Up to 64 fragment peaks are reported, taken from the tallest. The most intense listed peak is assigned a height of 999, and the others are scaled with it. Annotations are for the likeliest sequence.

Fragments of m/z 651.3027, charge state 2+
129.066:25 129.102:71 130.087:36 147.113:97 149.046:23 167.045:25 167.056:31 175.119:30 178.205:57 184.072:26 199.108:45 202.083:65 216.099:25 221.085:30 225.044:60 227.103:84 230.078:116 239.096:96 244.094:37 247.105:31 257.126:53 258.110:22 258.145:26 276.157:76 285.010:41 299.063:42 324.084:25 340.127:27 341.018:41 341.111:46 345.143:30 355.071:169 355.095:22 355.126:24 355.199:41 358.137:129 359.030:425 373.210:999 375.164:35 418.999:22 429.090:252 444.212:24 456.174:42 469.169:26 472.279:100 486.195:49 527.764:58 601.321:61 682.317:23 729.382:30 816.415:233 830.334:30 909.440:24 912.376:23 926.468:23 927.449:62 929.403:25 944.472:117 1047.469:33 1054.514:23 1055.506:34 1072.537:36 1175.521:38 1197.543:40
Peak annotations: 147.113 is y1+ +K | 276.157 is y2+ +E | 373.210 is y3+ +P | 472.279 is y4+ +V | 601.321 is y5+ +E | 729.382 is y6+ +Q | 816.415 is y7+ +S | 944.472 is y8+ +Q | 1072.537 is y9+ +Q | 230.078 is b2+ +ND | 358.137 is b3+ +Q | 486.195 is b4+ +Q | 830.334 is b7+ +SQE | 929.403 is b8+ +V | 129.102 is y1-H2O+ | 130.087 is y1-NH3+ | 258.145 is y2-H2O+ | 355.199 is y3-H2O+ | 926.468 is y8-H2O+ | 927.449 is y8-NH3+ | 1054.514 is y9-H2O+ | 1055.506 is y9-NH3+ | 527.764 is y9-H2O++ | 340.127 is b3-H2O+ | 341.111 is b3-NH3+ | 469.169 is b4-NH3+ | 912.376 is b8-NH3+ | 202.083 is a2+ | 199.108 is internal PE-CO | 216.099 is internal QS | 227.103 is internal PE | 244.094 is internal DQ | 257.126 is internal QQ | 258.110 is internal QE | 345.143 is internal SQE | 444.212 is internal SQEV
Assignment: NDQQSQEVPEK (prob. 99%)
Mods: none
Molecular formula: C52H84N16O23
Precursor mass error: +1.0 ppm
Matched intensity: 63%
From protein: Histone-lysine N-methyltransferase SETD5 (SETD5, Q9C0A6)
Species: Homo sapiens
Observed mass: 1300.591 Da
Termini: one end was not made by the enzyme
Stretches of unproven order: N1-D2

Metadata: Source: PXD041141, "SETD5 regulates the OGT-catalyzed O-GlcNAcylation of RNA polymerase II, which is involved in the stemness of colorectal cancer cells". The sample analysed here came from Homo sapiens. Anti-FLAG immunoprecipitation of SETD5, SDS-PAGE band excision, in-gel tryptic digestion; nanoLC C18 on an Orbitrap Fusion Lumos with HCD and oxonium-ion-triggered EThcD, data-dependent acquisition. Conditions of this sample: material: cells; genotype: overexpression of Flag-tagged SETD5 and OGT; treatment: Thiamet-G (OGA inhibitor); extract: anti-FLAG immunoprecipitation, SETD5 gel band in-gel tryptic digest. Digested with trypsin. Spectra were acquired by HCD fragmentation; the instrument was Orbitrap Fusion Lumos.